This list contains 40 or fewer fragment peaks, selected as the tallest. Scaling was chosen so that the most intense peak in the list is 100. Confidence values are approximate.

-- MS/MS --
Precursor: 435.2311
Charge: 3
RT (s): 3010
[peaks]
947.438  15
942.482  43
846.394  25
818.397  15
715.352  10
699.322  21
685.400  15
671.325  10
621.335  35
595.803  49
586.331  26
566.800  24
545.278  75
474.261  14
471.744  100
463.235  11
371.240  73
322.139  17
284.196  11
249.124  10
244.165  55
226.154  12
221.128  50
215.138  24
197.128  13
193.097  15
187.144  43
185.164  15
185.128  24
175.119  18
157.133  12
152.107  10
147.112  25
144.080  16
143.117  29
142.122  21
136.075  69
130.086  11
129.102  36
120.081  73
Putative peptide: LTFPARENMPK (very strong)
Molecular formula: C58H94N16O16S
Explained intensity: 56%
Measured neutral mass: 1302.671 Da
Residues whose order the peaks leave open: P4-M9
Fragment matches: [(471.744, "y8++"), (545.278, "y9++"), (120.081, "immonium F"), (244.165, "y2+"), (221.128, "internal TF-CO"), (595.803, "y10++"), (187.144, "a2+"), (942.482, "y8+"), (129.102, "y1-H2O+"), (147.112, "y1+"), (215.138, "b2+"), (699.322, "internal PARENM"), (197.128, "b2-H2O+"), (226.154, "y2-H2O+"), (130.086, "y1-NH3+"), (463.235, "y8-NH3++"), (249.124, "internal TF")]

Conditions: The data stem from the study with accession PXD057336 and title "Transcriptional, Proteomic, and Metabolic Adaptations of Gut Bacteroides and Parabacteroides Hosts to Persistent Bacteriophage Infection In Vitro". Cleavage enzyme: trypsin. Acquisition details: instrument Orbitrap Exploris 480, fragmentation HCD.